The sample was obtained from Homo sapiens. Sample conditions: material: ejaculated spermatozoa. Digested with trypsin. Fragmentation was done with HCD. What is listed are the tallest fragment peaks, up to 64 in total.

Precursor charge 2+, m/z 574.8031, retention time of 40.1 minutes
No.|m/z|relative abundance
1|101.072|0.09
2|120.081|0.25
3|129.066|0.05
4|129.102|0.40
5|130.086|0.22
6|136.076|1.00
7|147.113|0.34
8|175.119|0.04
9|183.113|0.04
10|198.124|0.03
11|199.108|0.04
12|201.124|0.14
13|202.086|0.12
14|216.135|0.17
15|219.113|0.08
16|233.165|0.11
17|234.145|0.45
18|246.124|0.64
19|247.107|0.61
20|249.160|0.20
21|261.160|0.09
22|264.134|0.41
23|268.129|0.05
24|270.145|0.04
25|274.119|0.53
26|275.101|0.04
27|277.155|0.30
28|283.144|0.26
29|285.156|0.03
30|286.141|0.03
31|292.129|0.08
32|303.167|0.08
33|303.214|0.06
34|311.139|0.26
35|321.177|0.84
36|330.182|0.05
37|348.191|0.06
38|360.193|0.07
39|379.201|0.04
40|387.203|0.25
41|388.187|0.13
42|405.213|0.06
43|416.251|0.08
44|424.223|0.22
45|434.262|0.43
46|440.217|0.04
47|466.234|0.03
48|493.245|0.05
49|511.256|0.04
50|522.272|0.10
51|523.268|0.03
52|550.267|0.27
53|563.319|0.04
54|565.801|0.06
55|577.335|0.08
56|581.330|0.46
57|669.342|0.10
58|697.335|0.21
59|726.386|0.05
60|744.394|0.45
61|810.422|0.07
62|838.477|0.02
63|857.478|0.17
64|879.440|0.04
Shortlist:
1. QYIYFLSSK	0.99
Molecular formula: C56H81N11O15; Cleavages seen: 7 of 8; Species: Homo sapiens; Precursor neutral mass: 1147.592 Da
Marked peaks: 147.113: y_1, 234.145: y_2, 321.177: y_3, 434.262: y_4, 581.330: y_5, 744.394: y_6, 857.478: y_7, 292.129: b_2, 405.213: b_3, 129.102: y_1-H2O, 130.086: y_1-NH3, 216.135: y_2-H2O, 303.167: y_3-H2O, 416.251: y_4-H2O, 563.319: y_5-H2O, 726.386: y_6-H2O, 274.119: b_2-H2O, 275.101: b_2-NH3, 387.203: b_3-H2O, 388.187: b_3-NH3, 550.267: b_4-H2O, 697.335: b_5-H2O, 810.422: b_6-H2O, 101.072: a_1, 264.134: a_2, 565.801: parent-H2O++, 183.113: int. LS-H2O, 201.124: int. LS, 233.165: int. FL-CO, 249.160: int. YI-CO, 261.160: int. FL, 277.155: int. YI, 283.144: int. YF-CO, 311.139: int. YF, 330.182: int. FLS-H2O, 348.191: int. FLS, 424.223: int. IYF, 440.217: int. YIY, 511.256: int. YFLS, 120.081: imm. F, 136.076: imm. Y